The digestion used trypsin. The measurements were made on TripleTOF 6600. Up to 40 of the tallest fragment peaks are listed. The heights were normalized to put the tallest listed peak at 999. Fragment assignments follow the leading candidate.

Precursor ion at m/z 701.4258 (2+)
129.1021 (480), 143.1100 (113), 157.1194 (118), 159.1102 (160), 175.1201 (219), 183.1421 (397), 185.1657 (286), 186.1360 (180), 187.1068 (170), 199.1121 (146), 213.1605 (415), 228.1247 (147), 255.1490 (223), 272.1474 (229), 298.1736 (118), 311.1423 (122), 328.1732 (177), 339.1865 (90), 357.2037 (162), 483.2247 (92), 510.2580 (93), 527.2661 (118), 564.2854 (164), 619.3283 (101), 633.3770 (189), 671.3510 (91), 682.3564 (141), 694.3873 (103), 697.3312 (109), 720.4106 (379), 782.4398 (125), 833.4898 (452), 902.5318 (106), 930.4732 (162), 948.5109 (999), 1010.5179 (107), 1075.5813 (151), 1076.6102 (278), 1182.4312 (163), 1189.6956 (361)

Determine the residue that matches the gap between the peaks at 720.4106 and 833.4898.
Gap: 113.0792 | Match: leucine or isoleucine (L/I) | Residue mass: 113.0841

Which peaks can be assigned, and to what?
175.1201	y_1 +R
633.3770	y_5
720.4106	y_6 +S
833.4898	y_7 +L
948.5109	y_8 +D
1076.6102	y_9 +K
1189.6956	y_10 +I
213.1605	b_2 +VL
255.1490	y_2-NH3
185.1657	a_2

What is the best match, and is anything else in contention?
VLIKDLSFTLPR
Confidence: firm, 99%